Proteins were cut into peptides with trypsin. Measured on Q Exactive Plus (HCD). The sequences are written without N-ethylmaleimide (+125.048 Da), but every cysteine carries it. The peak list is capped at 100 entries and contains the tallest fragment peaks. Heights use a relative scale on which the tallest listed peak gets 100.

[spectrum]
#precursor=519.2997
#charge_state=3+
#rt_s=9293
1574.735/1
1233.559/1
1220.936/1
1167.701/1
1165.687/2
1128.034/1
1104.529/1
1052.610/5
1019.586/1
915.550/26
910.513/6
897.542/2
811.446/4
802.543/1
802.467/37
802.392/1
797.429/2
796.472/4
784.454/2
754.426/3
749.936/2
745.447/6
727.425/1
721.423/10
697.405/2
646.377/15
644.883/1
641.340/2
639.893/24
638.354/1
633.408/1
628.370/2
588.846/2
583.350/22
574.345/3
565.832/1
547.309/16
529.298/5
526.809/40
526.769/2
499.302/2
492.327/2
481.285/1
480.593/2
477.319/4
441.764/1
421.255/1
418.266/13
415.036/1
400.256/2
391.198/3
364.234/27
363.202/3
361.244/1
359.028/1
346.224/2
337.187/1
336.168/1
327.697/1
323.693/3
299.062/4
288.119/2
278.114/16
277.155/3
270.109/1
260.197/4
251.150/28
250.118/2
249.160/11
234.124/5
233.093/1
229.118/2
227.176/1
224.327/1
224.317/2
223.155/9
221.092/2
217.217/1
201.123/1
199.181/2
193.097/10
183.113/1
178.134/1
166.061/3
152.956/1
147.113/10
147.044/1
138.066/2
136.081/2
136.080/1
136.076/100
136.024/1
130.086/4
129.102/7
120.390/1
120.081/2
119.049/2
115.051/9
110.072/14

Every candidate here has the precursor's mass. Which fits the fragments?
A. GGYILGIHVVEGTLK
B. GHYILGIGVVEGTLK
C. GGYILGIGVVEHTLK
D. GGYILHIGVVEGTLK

Candidate D, GGYILHIGVVEGTLK. The number of matched b and y ions is 21 for A, 15 for B, 14 for C and 24 for D.

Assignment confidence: secure
Identified fragments:
110.072 imm. H
115.051 b2
129.102 y1-H2O
130.086 y1-NH3
136.076 imm. Y
147.113 y1
193.097 int. GY-CO
199.181 int. IL-CO
201.123 y4-NH3 2+
221.092 int. GY
223.155 int. LH-CO
227.176 int. IL
229.118 int. VE
249.160 int. YI-CO
250.118 a3
251.150 int. LH
260.197 y2
270.109 int. EGT-H2O
277.155 int. YI
278.114 b3
288.119 int. EGT
323.693 y6 2+
361.244 y3
363.202 a4
364.234 int. ILH
391.198 b4
400.256 y4-H2O
418.266 y4
421.255 int. LHIG
477.319 int. ILHI
481.285 y13 3+
526.809 y10 2+
529.298 y5-H2O
547.309 y5
574.345 y11-H2O 2+
583.350 y11 2+
628.370 y6-H2O
639.893 y12 2+
641.340 b6
646.377 y6
721.423 y13 2+
745.447 y7
749.936 y14 2+
754.426 b7
784.454 y8-H2O
802.467 y8
811.446 b8
897.542 y9-H2O
910.513 b9
915.550 y9
1052.610 y10
1165.687 y11